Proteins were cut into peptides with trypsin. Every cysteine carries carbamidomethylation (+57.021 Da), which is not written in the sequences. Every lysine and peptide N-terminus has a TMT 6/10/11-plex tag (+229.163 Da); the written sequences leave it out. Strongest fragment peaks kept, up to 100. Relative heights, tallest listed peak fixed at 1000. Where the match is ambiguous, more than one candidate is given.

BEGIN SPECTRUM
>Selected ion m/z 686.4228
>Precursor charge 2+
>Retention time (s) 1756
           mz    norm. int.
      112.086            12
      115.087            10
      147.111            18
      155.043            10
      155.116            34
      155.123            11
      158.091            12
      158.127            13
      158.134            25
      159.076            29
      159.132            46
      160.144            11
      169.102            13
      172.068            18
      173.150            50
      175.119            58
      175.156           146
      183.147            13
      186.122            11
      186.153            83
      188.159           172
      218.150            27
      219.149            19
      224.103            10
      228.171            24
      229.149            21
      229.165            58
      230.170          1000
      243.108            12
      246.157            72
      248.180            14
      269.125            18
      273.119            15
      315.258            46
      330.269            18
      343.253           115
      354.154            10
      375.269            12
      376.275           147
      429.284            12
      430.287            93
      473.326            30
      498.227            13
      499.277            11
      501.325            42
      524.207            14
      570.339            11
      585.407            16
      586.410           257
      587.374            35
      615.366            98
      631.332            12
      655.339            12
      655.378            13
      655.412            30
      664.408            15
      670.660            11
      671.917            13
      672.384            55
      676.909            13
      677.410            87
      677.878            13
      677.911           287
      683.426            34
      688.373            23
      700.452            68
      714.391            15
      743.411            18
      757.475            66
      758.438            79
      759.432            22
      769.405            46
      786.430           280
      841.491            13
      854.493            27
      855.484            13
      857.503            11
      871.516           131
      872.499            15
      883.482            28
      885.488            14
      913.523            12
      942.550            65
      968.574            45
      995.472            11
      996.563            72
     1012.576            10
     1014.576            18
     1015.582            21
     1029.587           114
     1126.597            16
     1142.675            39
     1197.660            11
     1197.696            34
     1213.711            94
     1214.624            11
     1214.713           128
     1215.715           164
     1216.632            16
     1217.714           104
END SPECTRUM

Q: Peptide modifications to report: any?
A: None to report.

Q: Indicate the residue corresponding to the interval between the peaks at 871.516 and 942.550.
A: Difference 71.034, in line with alanine (A) (residue mass 71.037).

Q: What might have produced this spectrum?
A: LSANGNPLK (99%)

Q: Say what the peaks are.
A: {"cleaved tag": 230.170, "precursor-NH3++": 677.911, "b6": 786.430, "y3": 586.410, "y1": 376.275, "y6": 871.516, "b1": 343.253, "y8": 1029.587, "b4": 615.366, "b2": 430.287, "precursor-H2O++": 677.410, "a6": 758.438, "b8": 996.563, "y4": 700.452, "y5": 757.475, "y7": 942.550, "b5": 672.384, "b6-NH3": 769.405, "a1": 315.258, "a8": 968.574, "b3": 501.325, "y4-NH3": 683.426, "a3": 473.326, "b7": 883.482, "y6-NH3": 854.493, "internal GNP": 269.125, "internal SAN": 273.119, "a7": 855.484, "internal ANG": 243.108}

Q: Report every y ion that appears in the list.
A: y1, y3, y4, y5, y6, y7 and y8.

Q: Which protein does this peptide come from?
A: Endoplasmic reticulum vesicle transporter C-terminal domain-containing protein (HaLaN_09956, A0A699YXM0, Haematococcus lacustris), residues 120 to 128.

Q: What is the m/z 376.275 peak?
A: That's y1 at m/z 376.275, in other words the last residue (K), charge 1+.